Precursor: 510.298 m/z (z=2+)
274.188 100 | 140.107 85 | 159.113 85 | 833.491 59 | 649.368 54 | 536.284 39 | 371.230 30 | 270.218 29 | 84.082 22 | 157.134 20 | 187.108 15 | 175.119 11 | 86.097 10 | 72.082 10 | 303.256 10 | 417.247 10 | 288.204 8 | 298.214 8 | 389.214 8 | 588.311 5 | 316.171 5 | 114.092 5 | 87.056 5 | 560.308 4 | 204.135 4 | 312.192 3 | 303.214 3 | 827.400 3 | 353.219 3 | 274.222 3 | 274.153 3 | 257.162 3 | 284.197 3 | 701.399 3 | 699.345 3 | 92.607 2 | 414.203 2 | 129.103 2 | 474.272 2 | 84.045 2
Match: SVK(+56.03)IFDVR (fairly confident)
Theoretical neutral mass: 1018.5811 Da
Matched intensity: 70%
Protein: Protein SEC13 homolog (SEC13, P55735)
Protein positions: 36-43
Taxon: Homo sapiens
Residues whose order the peaks leave open: S1-V2
Assigned peaks: 72.082 -> imm(V), 86.097 -> imm(L/I), 159.113 -> a2, 175.119 -> y1, 187.108 -> b2, 257.162 -> y2-NH3, 270.218 -> internal K(+56.03)I-CO, 274.188 -> y2, 284.197 -> internal VK(+56.03), 298.214 -> internal K(+56.03)I, 353.219 -> b3-H2O, 371.230 -> b3, 389.214 -> y3, 417.247 -> y6++, 536.284 -> y4, 560.308 -> internal K(+56.03)IFD, 649.368 -> y5, 833.491 -> y6

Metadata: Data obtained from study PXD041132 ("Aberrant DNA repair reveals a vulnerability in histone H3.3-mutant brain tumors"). Material from Homo sapiens was analysed. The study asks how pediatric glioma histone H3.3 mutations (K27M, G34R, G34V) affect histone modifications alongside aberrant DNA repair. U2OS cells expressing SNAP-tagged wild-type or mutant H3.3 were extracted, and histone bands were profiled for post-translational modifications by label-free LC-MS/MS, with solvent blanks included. Recorded for this sample: strain: U2OS; material: cells (histone gel bands from total extract). Cleaved with trypsin. The fragmentation method was HCD, and the measurements were made on Q Exactive HF.